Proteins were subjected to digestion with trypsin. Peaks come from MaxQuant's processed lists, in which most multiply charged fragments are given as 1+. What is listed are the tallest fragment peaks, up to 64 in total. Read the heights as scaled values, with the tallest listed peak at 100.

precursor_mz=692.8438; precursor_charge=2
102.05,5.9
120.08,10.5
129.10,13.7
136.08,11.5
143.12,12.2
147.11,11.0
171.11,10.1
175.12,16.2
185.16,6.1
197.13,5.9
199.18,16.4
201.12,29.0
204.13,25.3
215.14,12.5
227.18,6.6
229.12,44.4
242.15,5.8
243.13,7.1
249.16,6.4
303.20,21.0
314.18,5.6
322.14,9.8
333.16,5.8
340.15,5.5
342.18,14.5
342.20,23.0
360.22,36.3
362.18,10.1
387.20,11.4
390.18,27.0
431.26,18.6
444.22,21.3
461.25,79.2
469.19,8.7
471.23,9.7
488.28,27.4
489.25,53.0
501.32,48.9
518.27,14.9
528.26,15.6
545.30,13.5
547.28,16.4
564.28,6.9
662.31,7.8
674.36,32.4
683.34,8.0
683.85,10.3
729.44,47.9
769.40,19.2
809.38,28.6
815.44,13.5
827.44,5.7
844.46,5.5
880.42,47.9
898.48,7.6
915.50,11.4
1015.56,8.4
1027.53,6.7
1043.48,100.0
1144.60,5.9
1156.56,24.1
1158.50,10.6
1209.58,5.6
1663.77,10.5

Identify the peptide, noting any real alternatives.
#1 DLIYAFDDREK, probability 99%

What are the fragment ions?
102.05 (E immonium), 120.08 (F immonium), 129.10 (y1-H2O+), 136.08 (Y immonium), 147.11 (y1+), 201.12 (a2+), 229.12 (b2+), 342.20 (b3+), 547.28 (y4+), 662.31 (y5+), 809.38 (y6+), 880.42 (y7+), 1043.48 (y8+), 1156.56 (y9+)

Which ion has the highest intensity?
The signal at m/z 1043.48 is annotated y8+: the last 8 residues (YAFDDREK), charge 1+.

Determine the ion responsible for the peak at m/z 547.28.
Peak m/z 547.28 -> y4+: the last 4 residues (DREK), charge 1+.

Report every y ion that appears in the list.
y1, y4, y5, y6, y7, y8 and y9.

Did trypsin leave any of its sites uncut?
1: after R9.